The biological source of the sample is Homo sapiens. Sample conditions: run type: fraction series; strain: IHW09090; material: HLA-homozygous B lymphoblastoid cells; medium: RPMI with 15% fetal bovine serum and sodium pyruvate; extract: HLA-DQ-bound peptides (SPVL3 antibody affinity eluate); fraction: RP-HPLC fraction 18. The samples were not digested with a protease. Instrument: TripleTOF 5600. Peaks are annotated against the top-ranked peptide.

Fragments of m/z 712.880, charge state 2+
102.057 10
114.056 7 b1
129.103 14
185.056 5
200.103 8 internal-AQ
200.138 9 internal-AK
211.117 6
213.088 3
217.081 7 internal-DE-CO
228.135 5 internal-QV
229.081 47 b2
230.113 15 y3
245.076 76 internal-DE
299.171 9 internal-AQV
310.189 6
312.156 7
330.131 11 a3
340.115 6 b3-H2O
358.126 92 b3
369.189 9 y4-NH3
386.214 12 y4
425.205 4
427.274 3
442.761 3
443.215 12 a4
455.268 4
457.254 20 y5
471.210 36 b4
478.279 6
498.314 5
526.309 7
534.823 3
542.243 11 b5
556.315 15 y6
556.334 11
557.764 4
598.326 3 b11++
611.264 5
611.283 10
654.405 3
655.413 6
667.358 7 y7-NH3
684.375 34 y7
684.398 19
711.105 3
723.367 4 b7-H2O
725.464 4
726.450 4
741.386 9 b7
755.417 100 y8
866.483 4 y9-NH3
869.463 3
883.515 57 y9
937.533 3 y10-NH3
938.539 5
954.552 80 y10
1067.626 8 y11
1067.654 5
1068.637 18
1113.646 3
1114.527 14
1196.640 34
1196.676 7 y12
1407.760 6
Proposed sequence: (ac)-ADEIAKAQVARPGG
Certainty: 99%
Modified residues: acetylation on the N-terminus
Molecular formula: C60H101N19O21
Theoretical neutral mass: 1423.7419 Da
Matched intensity: 75%
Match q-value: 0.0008
Protein match: Adenosine 5'-monophosphoramidase HINT1 (HINT1, P49773)
Protein positions: 2-15
Species: Homo sapiens
Order not fixed by the main ion series: P12-G14